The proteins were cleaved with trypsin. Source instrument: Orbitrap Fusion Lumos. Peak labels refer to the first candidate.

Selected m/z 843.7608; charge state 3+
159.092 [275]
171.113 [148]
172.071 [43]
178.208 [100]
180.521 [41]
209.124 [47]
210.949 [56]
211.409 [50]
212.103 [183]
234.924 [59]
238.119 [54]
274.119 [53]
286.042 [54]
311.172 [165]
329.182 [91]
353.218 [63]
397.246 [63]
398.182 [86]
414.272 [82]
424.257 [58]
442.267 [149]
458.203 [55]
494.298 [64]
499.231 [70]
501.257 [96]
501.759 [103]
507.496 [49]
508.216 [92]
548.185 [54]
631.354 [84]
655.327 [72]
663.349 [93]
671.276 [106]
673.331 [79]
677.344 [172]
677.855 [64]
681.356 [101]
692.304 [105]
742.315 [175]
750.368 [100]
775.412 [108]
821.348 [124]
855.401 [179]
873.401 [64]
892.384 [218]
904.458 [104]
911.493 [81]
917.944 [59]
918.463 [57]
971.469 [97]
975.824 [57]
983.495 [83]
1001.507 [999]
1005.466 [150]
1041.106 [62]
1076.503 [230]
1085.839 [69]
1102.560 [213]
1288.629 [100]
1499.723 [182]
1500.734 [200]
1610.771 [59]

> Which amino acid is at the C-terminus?
Lysine, written K.

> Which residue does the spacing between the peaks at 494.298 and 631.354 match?
gap=137.056; residue=histidine (H); residue mass=137.059

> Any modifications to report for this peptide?
No modifications to list.

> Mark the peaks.
1001.51 -> y9, 159.09 -> immonium W, 1102.56 -> y10, 1500.73 -> y13 M+1, 212.10 -> internal PN, 1499.72 -> y13, 311.17 -> b4-H2O, 442.27 -> b5, 171.11 -> b2, 775.41 -> y7, 671.28 -> internal PESGHY, 904.46 -> y8, 501.76 -> y9++ M+1, 750.37 -> y13++, 1288.63 -> y11, 501.26 -> y9++, 508.22 -> internal PESGH, 329.18 -> b4, 398.18 -> internal PNW, 631.35 -> y5, 983.50 -> y9-H2O, 414.27 -> a5, 911.49 -> b9-H2O, 499.23 -> internal TPNW, 494.30 -> y4, 424.26 -> b5-H2O, 274.12 -> internal SW

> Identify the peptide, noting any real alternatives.
IGASLLSWTTPNWTPESGHYAIK (very high, 99%)
Probably co-isolated: LTHDLTPGTVGNFVALAEGNMENK (3+, m/z 843.42): 681.36 -> b6, 692.30 -> y6, 821.35 -> y7, 892.38 -> y8, 1005.47 -> y9, 1076.50 -> y10